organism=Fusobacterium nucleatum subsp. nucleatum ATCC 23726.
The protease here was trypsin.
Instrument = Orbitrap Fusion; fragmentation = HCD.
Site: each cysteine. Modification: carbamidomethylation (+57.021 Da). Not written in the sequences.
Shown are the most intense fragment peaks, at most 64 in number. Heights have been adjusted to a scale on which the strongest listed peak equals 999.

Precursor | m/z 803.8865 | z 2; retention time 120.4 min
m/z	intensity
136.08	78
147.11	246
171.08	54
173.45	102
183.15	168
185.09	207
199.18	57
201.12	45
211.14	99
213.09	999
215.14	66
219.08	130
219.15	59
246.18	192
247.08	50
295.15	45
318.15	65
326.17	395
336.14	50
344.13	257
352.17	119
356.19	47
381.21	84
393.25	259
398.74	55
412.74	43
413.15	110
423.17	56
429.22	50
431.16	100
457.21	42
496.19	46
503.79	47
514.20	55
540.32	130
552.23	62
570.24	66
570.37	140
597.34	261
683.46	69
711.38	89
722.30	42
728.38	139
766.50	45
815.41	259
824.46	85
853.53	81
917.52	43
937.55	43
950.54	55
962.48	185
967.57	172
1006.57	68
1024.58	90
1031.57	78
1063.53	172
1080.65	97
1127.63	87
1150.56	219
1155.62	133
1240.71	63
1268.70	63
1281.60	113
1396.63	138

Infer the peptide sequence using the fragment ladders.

The precursor at m/z 803.8865 with charge 2+ has a neutral mass of 1605.758 Da.

y-ion ladder, read starting at the C-terminus, from H2O plus a proton (19.018):
y1 147.11: +128.09 = K
y2 246.18: +99.07 = V
y3 393.25: +147.07 = F
y4 540.32: +147.07 = F
y5 597.34: +57.02 = G
y6 728.38: +131.04 = M
y7 815.41: +87.03 = S
y8 962.48: +147.07 = F
y9 1063.53: +101.05 = T
y10 1150.56: +87.03 = S
y11 1281.60: +131.04 = M
y12 1396.63: +115.03 = D
The last y ion falls 210.14 short of MH+, which corresponds to perhaps L/I + P (order unknown)

b series, N-terminal end first, starting from the mass of a proton (1.007):
b2 211.14: +210.13 = perhaps L/I + P (order unknown)
b3 326.17: +115.03 = D
b4 457.21: +131.04 = M

Partial sequence: [210.13 Da]DMSTFSMGFFVK.

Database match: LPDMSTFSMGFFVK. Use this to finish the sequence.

210.13 = LP (calculated 210.137)
Whole peptide: calculated 1605.757 Da, measured 1605.758.

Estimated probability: 0.99
Labelled peaks: 147.11 is y1, 183.15 is a2, 211.14 is b2, 246.18 is y2, 326.17 is b3, 336.14 is int MGF, 344.13 is int PDM, 352.17 is int GFF, 393.25 is y3, 423.17 is int FSMG, 429.22 is a4, 431.16 is int PDMS, 457.21 is b4, 540.32 is y4, 597.34 is y5, 728.38 is y6, 815.41 is y7, 962.48 is y8, 1063.53 is y9, 1150.56 is y10, 1281.60 is y11, 1396.63 is y12
Apparently also in the isolation window: LPSREQLLSMLLNSM[+15.9949]LGPIRK [z=3] - 570.37 is y5, 683.46 is y6, 711.38 is b6, 824.46 is b7, 917.52 is y8, 937.55 is b8, 1024.58 is b9, 1031.57 is y9, 1155.62 is b10, 1268.70 is b11